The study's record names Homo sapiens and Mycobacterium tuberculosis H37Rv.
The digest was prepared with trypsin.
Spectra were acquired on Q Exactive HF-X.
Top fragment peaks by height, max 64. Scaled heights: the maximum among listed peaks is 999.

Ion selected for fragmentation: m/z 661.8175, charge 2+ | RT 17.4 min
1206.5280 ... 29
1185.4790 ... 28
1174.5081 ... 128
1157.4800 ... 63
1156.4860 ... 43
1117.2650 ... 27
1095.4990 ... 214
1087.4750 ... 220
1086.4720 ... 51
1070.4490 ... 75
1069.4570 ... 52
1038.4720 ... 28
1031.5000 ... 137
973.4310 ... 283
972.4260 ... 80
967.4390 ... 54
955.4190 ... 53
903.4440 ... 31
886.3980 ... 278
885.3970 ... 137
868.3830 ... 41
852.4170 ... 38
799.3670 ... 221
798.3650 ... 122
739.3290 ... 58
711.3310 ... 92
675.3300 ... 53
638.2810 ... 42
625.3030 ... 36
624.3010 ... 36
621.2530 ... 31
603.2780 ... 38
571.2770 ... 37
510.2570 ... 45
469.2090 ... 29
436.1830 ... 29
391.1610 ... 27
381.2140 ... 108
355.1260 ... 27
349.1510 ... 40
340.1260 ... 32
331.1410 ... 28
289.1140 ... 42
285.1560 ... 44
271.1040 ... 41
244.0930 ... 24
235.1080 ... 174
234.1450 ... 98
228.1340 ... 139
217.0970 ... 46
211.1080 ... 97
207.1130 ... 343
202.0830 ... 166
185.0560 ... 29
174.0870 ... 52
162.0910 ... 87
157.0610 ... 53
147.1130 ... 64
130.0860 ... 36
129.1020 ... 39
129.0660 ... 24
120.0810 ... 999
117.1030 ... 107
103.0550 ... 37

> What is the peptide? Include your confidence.
VQGADLTQM[Oxidation]TDK (99%)

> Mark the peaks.
y1-H2O at 129.10; y1-NH3 at 130.09; y1 at 147.11; b2-NH3 at 211.11; b2 at 228.13; b3 at 285.16; y11-H2O++ at 603.28; y5-NH3 at 621.25; y5 at 638.28; y6-CH4SO at 675.33; y6 at 739.33; y7 at 852.42; y8-CH4SO at 903.44; y8 at 967.44; y10-CH4SO at 1031.50; y9 at 1038.47; y10 at 1095.50; y11-NH3 at 1206.53

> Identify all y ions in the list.
y1, y5, y6, y7, y8, y9 and y10.

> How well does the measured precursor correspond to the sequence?
The m/z calculates to 661.8165, so the error is +1.6 ppm.